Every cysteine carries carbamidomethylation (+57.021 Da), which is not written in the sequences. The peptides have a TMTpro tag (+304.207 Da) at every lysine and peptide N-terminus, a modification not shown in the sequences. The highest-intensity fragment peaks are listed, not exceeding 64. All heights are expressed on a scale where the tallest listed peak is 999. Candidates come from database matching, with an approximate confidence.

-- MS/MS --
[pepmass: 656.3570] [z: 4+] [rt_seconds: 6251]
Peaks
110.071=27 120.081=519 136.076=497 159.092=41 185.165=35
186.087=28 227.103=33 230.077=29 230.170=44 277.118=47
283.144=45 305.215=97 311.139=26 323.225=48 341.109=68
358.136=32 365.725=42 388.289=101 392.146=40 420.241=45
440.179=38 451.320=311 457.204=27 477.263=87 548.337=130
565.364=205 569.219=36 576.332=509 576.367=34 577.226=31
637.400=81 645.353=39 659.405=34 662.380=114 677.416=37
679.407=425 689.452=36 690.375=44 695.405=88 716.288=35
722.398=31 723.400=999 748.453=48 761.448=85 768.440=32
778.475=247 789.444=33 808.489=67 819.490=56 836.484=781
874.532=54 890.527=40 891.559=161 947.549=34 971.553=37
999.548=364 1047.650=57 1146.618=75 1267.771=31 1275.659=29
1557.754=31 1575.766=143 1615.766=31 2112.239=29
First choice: DGVFLYFEDNAGVIVNNK (prob. 99%)
Molecular formula: C108[13C]14H186N24[15N]4O35
Backbone bonds with an ion: 14 of 17
Order not fixed by the main ion series: D9-A11, G12-V13
Explained peaks: 120.081 Imm-F | 136.076 Imm-Y | 186.087 internal-NA | 230.077 internal-DN | 277.118 internal-FE | 283.144 internal-YF-CO | 305.215 tag ion | 311.139 internal-YF | 358.136 internal-DNAG | 392.146 internal-FED | 420.241 b1 | 440.179 internal-YFE | 451.320 y1 | 477.263 b2 | 548.337 a3 | 565.364 y2 | 576.332 b3 | 662.380 y3-NH3 | 679.407 y3 | 695.405 a4 | 723.400 b4 | 761.448 y4-NH3 | 778.475 y4 | 808.489 a5 | 836.484 b5 | 874.532 y5-NH3 | 891.559 y5 | 971.553 a6 | 999.548 b6 | 1047.650 y7 | 1146.618 b7 | 1275.659 b8 | 1557.754 b11-H2O | 1575.766 b11 | 1615.766 b12-NH3

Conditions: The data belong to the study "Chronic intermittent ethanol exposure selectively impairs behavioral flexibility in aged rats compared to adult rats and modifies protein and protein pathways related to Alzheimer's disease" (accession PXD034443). The biological source of the sample is Rattus norvegicus. Sample conditions: material: hippocampus; time: young adult (8 weeks old at start); tmt mix: ethanol gavage and water gavage rats; fraction: 3. Proteolytic enzyme: trypsin. Spectrometer: Q Exactive HF.